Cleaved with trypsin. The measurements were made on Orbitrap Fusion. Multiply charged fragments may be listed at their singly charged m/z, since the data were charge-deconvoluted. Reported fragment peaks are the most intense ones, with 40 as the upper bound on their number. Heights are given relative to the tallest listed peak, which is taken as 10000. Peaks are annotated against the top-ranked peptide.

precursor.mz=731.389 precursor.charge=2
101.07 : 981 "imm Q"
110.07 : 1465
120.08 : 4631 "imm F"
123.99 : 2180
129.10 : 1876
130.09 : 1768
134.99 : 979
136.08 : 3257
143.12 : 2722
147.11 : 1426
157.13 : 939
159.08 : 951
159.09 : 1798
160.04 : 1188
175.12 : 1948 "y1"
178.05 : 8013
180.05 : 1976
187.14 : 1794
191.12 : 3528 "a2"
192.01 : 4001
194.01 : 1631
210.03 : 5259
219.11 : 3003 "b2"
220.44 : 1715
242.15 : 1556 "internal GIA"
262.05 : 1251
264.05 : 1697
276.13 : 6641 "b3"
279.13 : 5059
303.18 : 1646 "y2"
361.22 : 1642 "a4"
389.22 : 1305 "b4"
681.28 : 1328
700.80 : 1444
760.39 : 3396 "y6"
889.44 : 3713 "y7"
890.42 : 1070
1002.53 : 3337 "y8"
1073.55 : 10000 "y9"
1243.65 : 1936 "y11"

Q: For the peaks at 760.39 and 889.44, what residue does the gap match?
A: Peak-to-peak difference 129.05; matches glutamate (E), residue mass 129.04.

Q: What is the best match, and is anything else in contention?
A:
#1 AFGIALENTIEQR 99%

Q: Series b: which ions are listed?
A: b2, b3 and b4.